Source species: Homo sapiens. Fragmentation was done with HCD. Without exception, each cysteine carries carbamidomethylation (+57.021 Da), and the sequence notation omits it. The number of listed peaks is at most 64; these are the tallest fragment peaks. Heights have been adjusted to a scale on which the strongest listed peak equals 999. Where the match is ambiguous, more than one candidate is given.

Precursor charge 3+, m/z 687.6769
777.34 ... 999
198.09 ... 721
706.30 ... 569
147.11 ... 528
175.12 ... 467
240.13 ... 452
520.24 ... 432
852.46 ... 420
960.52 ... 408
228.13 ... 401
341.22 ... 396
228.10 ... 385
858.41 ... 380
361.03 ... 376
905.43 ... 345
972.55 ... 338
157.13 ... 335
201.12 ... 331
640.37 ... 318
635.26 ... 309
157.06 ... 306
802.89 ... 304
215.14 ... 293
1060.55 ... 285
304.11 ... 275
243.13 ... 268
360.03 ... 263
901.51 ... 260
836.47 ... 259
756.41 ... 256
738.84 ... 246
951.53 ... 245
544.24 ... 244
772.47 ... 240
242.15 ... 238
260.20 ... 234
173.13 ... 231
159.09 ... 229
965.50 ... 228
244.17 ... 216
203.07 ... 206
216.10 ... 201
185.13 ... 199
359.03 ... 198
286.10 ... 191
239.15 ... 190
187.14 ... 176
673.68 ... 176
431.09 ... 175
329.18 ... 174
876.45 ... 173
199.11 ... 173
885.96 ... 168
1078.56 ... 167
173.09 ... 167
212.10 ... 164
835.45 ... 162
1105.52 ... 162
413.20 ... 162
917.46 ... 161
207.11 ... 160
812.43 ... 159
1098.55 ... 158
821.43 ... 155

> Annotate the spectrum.
175.12 [y1+ +R], 520.24 [y4+ +ESE], 706.30 [y6+ +AD], 777.34 [y7+ +A], 905.43 [y8+ +K], 1105.52 [y10+ +AE], 738.84 [y13++ +LEE], 802.89 [y14++ +K], 216.10 [b2+ +(carb)-TA], 329.18 [b3+ +L], 858.41 [y15-NH3++], 198.09 [b2-H2O+]

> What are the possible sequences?
(carb)-TALQKLEEAEKAADESER
ID confidence: secure, 99%
Other candidates: none

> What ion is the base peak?
What appears at m/z 777.34 is y7+, namely the last 7 residues (AADESER), charge 1+.